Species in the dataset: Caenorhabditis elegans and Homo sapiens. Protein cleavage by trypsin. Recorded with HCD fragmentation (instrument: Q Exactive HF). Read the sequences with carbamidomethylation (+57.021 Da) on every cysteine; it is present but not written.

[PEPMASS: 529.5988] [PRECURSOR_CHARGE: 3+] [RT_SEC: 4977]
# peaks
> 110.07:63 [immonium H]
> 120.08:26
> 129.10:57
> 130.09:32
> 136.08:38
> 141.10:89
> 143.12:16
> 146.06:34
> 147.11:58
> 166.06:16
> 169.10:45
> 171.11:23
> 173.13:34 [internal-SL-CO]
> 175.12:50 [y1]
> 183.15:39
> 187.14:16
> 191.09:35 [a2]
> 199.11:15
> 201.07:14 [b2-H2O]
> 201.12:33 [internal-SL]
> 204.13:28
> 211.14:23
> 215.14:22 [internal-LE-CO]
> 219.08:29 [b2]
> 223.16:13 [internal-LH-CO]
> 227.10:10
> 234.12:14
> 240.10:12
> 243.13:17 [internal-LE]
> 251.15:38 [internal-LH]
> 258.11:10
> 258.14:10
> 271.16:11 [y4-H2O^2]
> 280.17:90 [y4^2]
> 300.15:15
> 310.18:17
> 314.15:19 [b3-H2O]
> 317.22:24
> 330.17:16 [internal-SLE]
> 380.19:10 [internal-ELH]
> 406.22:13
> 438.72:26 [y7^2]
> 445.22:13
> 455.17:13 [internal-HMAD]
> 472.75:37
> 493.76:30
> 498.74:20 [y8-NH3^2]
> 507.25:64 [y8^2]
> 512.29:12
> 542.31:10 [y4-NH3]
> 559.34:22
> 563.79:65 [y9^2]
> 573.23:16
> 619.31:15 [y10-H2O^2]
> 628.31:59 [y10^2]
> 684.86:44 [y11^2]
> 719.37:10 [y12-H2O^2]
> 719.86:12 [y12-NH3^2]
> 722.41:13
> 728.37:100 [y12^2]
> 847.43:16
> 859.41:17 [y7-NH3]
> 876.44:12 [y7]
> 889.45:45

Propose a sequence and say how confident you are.
MSLELHMADERVR [confident]

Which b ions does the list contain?
b2.